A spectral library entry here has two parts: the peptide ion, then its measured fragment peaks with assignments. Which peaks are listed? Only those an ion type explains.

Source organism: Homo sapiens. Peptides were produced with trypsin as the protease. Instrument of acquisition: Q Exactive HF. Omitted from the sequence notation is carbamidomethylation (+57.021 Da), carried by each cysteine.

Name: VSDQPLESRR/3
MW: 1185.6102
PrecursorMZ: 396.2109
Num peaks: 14
101.071 18 imm(Q)
159.113 26 a2
175.119 54 y1
187.108 21 b2
370.705 21 y6-NH3²⁺
379.219 61 y6²⁺
434.245 45 y7-H2O²⁺
434.736 88 y7-NH3²⁺
443.249 89 y7²⁺
500.761 31 y8²⁺
535.272 10 y9-H2O²⁺
544.277 100 y9²⁺
740.405 19 y6-NH3
757.425 16 y6
ID confidence: 99%

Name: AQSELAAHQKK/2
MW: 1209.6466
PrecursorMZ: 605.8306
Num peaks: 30
110.072 13 imm(H)
129.103 19 y1-H2O
130.087 11 y1-NH3
147.113 18 y1
172.108 8 a2
183.076 67 b2-NH3
200.103 93 b2
217.082 16 internal SE
266.125 21 internal HQ
269.124 13 b3-H2O
275.208 12 y2
287.135 18 b3
330.166 12 internal SEL
337.161 12 internal AHQ
385.255 12 y3-H2O
386.240 9 y3-NH3
394.220 12 internal HQK
398.168 8 b4-H2O
398.244 8 y7²⁺
403.266 16 y3
408.199 13 internal AAHQ
506.283 21 y9²⁺
540.325 33 y4
561.308 12 y10-H2O²⁺
561.799 16 y10-NH3²⁺
611.363 35 y5
682.399 51 y6
795.486 37 y7
924.528 18 y8
1011.558 100 y9
ID confidence: 99%

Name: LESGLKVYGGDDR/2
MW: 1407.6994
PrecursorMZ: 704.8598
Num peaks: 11
175.119 41 y1
215.140 18 a2
243.135 19 b2
290.146 100 y2
387.187 15 b4
519.216 20 y5
583.789 34 y11²⁺
682.276 82 y6
781.347 72 y7
909.436 60 y8
1166.580 21 y11
ID confidence: 99%

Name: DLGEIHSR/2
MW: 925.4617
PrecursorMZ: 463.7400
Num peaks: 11
110.072 20 imm(H)
175.119 35 y1
187.072 7 internal GE
201.124 100 a2
229.118 8 b2
262.151 7 y2
399.209 18 y3
406.223 6 y7²⁺
512.293 23 y4
641.333 7 y5
698.358 72 y6
ID confidence: 99%